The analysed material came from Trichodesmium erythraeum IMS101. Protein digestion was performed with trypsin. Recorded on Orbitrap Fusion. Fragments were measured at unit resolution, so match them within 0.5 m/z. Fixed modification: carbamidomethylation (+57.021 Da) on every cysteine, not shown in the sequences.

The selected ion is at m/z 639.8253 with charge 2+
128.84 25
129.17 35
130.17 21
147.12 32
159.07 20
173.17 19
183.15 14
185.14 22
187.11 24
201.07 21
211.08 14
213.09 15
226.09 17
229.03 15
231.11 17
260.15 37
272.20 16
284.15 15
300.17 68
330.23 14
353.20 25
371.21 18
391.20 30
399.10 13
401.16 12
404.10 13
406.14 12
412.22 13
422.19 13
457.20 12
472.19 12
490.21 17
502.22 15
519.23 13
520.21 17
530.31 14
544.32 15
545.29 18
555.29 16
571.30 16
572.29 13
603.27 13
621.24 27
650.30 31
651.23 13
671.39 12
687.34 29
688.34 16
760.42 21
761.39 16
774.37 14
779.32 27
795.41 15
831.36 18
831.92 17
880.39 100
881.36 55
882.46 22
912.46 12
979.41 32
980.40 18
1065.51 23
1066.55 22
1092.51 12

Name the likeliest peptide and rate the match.
ADLVTEMQMIK
Confidence: 99%

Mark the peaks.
[(147.12, "y1"), (260.15, "y2"), (391.20, "y3"), (519.23, "y4"), (650.30, "y5"), (779.32, "y6"), (880.39, "y7"), (979.41, "y8"), (490.21, "y8 2+"), (1092.51, "y9"), (187.11, "b2"), (300.17, "b3"), (399.10, "b4"), (760.42, "b7"), (129.17, "y1-H2O"), (502.22, "y4-NH3"), (159.07, "a2"), (272.20, "a3"), (371.21, "a4"), (651.23, "y5 13C"), (881.36, "y7 13C"), (980.40, "y8 13C")]

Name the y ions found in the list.
y1, y2, y3, y4, y5, y6, y7, y8 and y9.

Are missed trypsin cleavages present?
No.